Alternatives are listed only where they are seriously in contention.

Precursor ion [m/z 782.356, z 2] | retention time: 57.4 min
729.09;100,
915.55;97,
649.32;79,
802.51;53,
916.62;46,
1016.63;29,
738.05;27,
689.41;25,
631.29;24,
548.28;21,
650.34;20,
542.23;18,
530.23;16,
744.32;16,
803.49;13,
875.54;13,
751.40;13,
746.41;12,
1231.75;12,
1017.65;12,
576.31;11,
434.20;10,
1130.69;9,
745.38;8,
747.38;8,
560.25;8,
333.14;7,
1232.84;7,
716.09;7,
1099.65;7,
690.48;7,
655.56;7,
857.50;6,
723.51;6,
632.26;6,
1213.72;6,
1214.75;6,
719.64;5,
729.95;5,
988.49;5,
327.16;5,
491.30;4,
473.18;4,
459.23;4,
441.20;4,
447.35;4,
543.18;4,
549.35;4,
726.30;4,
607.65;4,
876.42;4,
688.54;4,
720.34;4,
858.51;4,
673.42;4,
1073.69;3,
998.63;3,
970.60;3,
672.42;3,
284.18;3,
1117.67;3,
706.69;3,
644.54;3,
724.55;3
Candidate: DPAYELLITGGTY[Phospho]A (very strong, 99%)
Modifications: phosphorylation on Y13
Formula: C68H103N14O26P
Explained intensity: 69%
Cleavages seen: 10 of 13
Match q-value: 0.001
From protein: Tetraspanin-3 (TSPAN3, O60637)
Position in protein: 240-253
Species: Homo sapiens
Observed mass: 1562.697 Da
Order not fixed by the main ion series: D1-A3, Y13-A14
Peak labels:
729.09;100 <none>,
915.55;97 <b8+>,
649.32;79 <y6+>,
802.51;53 <b7+>,
916.62;46 <b8+ isotope>,
1016.63;29 <b9+>,
738.05;27 <none>,
689.41;25 <b6+>,
631.29;24 <y6-H2O+>,
548.28;21 <y5+>,
650.34;20 <y6+ isotope>,
542.23;18 <none>,
530.23;16 <y5-H2O+>,
744.32;16 <y7-H2O+>,
803.49;13 <b7+ isotope>,
875.54;13 <y8+>,
751.40;13 <none>,
746.41;12 <none>,
1231.75;12 <b12+>,
1017.65;12 <b9+ isotope>,
576.31;11 <b5+>,
434.20;10 <y3+>,
1130.69;9 <b11+>,
745.38;8 <y7-H2O+ isotope>,
747.38;8 <none>,
560.25;8 <none>,
333.14;7 <y2+>,
1232.84;7 <b12+ isotope>,
716.09;7 <none>,
1099.65;7 <y10-H2O+>,
690.48;7 <b6+ isotope>,
655.56;7 <none>,
857.50;6 <y8-H2O+>,
723.51;6 <none>,
632.26;6 <none>,
1213.72;6 <b12-H2O+>,
1214.75;6 <none>,
719.64;5 <none>,
729.95;5 <none>,
988.49;5 <y9+>,
327.16;5 <none>,
491.30;4 <y4+>,
473.18;4 <y4-H2O+>,
459.23;4 <none>,
441.20;4 <none>,
447.35;4 <b4+>,
543.18;4 <none>,
549.35;4 <y5+ isotope>,
726.30;4 <none>,
607.65;4 <none>,
876.42;4 <y8+ isotope>,
688.54;4 <none>,
720.34;4 <none>,
858.51;4 <y8-H2O+ isotope>,
673.42;4 <none>,
1073.69;3 <b10+>,
998.63;3 <b9-H2O+>,
970.60;3 <y9-H2O+>,
672.42;3 <b6-NH3+>,
284.18;3 <b3+>,
1117.67;3 <y10+>,
706.69;3 <none>,
644.54;3 <none>,
724.55;3 <none>

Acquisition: The material is from Homo sapiens. Sample conditions: strain: HEK293 SHP2 knockout; material: cells; genotype: wild-type SHP2; treatment: EGF; extract: global, PT66 phosphotyrosine antibody and PolyMAC enrichment. The digesting enzyme was trypsin. Note that the data were acquired on LTQ Orbitrap Velos with CID fragmentation. Fragment masses are of low resolution, good to about 0.5 m/z.